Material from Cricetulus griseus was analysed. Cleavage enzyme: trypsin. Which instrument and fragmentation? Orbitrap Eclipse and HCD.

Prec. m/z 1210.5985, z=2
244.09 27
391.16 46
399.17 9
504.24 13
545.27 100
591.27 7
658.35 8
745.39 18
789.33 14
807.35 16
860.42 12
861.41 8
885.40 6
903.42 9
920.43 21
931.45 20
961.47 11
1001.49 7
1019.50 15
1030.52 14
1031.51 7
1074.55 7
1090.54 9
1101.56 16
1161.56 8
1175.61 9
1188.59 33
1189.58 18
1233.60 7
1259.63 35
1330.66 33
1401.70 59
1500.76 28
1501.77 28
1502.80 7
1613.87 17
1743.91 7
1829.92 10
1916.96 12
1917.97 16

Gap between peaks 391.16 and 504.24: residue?
Delta = 113.08; match: leucine or isoleucine (L/I) (residue mass 113.08).

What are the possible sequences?
  NEFLSSELVAAASAVADSLPWDK, probability 0.99

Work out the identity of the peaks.
545.27 = y4, 658.35 = y5, 745.39 = y6, 860.42 = y7, 931.45 = y8, 1030.52 = y9, 1101.56 = y10, 1188.59 = y11, 1259.63 = y12, 1330.66 = y13, 1401.70 = y14, 1500.76 = y15, 1613.87 = y16, 1829.92 = y18, 1916.96 = y19, 244.09 = b2, 391.16 = b3, 504.24 = b4, 591.27 = b5, 807.35 = b7, 920.43 = b8, 1019.50 = b9, 1090.54 = b10, 789.33 = b7-H2O, 903.42 = b8-NH3, 1001.49 = b9-H2O, 399.17 = internal PWD, 1501.77 = y15 13C, 1917.97 = y19 13C

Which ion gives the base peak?
The identity of the m/z 545.27 peak is y4: the last 4 residues (PWDK), charge 1+.